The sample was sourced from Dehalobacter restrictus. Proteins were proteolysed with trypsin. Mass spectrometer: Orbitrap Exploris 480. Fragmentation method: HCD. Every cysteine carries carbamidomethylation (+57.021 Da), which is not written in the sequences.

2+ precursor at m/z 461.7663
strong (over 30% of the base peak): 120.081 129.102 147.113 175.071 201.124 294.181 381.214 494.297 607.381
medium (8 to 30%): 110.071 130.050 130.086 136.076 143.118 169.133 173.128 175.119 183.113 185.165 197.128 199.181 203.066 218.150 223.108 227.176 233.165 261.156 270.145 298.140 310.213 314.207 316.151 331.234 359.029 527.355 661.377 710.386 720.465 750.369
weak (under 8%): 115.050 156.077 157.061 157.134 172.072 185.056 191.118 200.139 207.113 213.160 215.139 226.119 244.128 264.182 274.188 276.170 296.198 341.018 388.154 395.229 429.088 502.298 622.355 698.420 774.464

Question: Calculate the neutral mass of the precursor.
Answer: (m/z − 1.00728) × 2 = 921.518 Da.

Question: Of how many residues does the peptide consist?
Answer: Number of residues: 8.

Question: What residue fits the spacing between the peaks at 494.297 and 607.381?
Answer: They sit 113.084 apart, and that matches leucine or isoleucine (L/I) (residue mass 113.084).

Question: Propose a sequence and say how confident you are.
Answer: DSIIISFK
Chance of being right: 0.99

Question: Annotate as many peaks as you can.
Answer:
| m/z | ion |
|---|---|
| 120.081 | F immonium |
| 129.102 | y1-H2O+ |
| 130.086 | y1-NH3+ |
| 147.113 | y1+ |
| 173.128 | int(SI-CO) |
| 175.071 | a2+ |
| 183.113 | int(SI-H2O) |
| 185.056 | b2-H2O+ |
| 199.181 | int(II-CO) |
| 201.124 | int(SI) |
| 203.066 | b2+ |
| 227.176 | int(II) |
| 276.170 | y2-H2O+ |
| 294.181 | y2+ |
| 296.198 | int(SII-H2O) |
| 298.140 | b3-H2O+ |
| 314.207 | int(SII) |
| 316.151 | b3+ |
| 381.214 | y3+ |
| 494.297 | y4+ |
| 607.381 | y5+ |
| 720.465 | y6+ |

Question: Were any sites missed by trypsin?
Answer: No, none.

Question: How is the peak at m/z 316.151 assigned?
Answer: The signal at m/z 316.151 is annotated b3+: the first 3 residues (DSI), charge 1+.